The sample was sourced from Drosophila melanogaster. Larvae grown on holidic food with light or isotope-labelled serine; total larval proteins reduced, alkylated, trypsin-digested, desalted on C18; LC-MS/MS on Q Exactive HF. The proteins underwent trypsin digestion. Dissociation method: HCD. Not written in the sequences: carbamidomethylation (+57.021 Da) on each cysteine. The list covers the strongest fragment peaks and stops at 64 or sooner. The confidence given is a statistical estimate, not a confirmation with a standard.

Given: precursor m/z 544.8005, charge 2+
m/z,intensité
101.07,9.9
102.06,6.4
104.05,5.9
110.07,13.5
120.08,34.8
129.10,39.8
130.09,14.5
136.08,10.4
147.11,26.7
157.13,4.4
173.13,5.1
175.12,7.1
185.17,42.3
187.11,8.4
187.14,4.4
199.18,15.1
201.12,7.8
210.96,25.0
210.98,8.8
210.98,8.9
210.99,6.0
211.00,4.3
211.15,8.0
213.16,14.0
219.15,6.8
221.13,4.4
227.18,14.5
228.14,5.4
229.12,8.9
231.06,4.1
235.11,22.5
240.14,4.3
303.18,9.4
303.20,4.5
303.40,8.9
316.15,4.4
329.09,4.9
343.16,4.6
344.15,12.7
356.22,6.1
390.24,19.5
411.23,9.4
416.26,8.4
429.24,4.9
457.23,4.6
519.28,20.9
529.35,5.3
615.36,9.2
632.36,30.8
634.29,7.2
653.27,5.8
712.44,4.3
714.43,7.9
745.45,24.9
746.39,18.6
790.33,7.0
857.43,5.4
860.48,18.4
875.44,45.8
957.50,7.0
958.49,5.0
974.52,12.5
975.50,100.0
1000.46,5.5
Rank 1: IN[+0.9840]DLIESGVK
Certainty: 98%
Could also be: nothing close
PTMs: deamidation on N2; Monoisotopic mass: 1087.5761 Da; Error: +9.5 ppm; Intensity explained: 43%; Bond coverage: 8 of 9; Precursor neutral mass: 1087.586 Da
Peaks accounted for: 102.06 = imm E; 129.10 = y1-H2O; 130.09 = y1-NH3; 147.11 = y1; 201.12 = a2; 229.12 = b2; 303.20 = y3; 316.15 = a3; 344.15 = b3; 356.22 = LIE internal; 390.24 = y4; 429.24 = a4; 457.23 = b4; 519.28 = y5; 632.36 = y6; 745.45 = y7; 860.48 = y8; 957.50 = y9-H2O; 958.49 = y9-NH3; 975.50 = y9